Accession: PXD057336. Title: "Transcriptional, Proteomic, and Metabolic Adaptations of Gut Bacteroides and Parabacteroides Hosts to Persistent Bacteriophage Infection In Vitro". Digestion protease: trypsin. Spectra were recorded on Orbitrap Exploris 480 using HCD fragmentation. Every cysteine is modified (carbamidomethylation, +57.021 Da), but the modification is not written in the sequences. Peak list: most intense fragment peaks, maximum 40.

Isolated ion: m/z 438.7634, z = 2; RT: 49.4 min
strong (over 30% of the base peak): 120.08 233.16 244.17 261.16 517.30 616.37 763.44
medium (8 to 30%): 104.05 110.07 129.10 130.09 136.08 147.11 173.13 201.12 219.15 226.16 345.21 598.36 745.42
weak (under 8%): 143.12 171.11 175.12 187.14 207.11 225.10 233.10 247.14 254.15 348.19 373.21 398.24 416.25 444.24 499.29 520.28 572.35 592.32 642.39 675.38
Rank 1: IFVTATPK 0.99
Mods: none; Molecular formula: C42H69N9O11; Bond coverage: 7 of 7; Protein's organism: Bacteroides intestinalis
Interpreted peaks: [(120.08, "imm(F)"), (129.10, "y1-H2O"), (130.09, "y1-NH3"), (147.11, "y1"), (173.13, "VT-CO internal"), (201.12, "VT internal"), (219.15, "FV-CO internal"), (226.16, "y2-H2O"), (233.16, "a2"), (244.17, "y2"), (247.14, "FV internal"), (261.16, "b2"), (345.21, "y3"), (348.19, "FVT internal"), (373.21, "VTAT internal"), (398.24, "y4-H2O"), (416.25, "y4"), (499.29, "y5-H2O"), (517.30, "y5"), (598.36, "y6-H2O"), (616.37, "y6"), (745.42, "y7-H2O"), (763.44, "y7")]